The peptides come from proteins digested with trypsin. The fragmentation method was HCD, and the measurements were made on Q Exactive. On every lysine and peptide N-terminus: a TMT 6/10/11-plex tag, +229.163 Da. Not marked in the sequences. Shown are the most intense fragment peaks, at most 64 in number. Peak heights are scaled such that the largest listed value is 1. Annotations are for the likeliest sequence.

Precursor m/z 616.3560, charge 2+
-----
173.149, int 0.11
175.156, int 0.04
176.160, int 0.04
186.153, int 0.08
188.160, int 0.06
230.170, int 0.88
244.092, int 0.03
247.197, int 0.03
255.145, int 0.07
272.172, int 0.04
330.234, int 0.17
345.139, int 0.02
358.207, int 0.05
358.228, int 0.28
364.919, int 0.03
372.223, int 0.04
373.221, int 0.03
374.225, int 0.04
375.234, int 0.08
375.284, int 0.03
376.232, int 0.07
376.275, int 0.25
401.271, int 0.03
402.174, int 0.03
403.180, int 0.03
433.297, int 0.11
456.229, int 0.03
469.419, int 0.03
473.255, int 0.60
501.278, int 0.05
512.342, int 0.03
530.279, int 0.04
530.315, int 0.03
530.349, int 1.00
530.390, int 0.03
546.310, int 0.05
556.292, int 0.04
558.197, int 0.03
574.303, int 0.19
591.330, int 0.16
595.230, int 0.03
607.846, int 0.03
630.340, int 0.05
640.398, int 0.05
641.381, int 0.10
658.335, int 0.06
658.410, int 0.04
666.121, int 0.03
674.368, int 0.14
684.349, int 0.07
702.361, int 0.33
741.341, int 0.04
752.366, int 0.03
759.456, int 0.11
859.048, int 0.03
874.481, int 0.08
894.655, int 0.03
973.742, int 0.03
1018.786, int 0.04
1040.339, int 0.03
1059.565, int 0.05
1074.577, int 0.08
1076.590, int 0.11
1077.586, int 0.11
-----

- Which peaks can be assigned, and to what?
  y1+ 376.275
y2+ 433.297
y3+ 530.349
y4+ 658.410
y5+ 759.456
y6+ 874.481
b1+ 358.228
b2+ 473.255
b3+ 574.303
b4+ 702.361
y3-H2O+ 512.342
y4-H2O+ 640.398
y4-NH3+ 641.381
b2-NH3+ 456.229
b3-H2O+ 556.292
b4-H2O+ 684.349
a1+ 330.234
a3+ 546.310
a4+ 674.368
p-NH3++ 607.846
int DTQ 345.139
intact tag 230.170

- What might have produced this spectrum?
  QDTQPGK
P(correct): 99%

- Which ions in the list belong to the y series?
  y1, y2, y3, y4, y5 and y6.

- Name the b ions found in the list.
  b1, b2, b3 and b4.

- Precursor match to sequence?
  The deviation from the calculated m/z of 616.3560 is 0.0 ppm.

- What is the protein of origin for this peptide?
  NADPH-dependent aldehyde reductase 1 (KIW84_030484, A0A9D4XPH4, Pisum sativum), residues 13 to 19.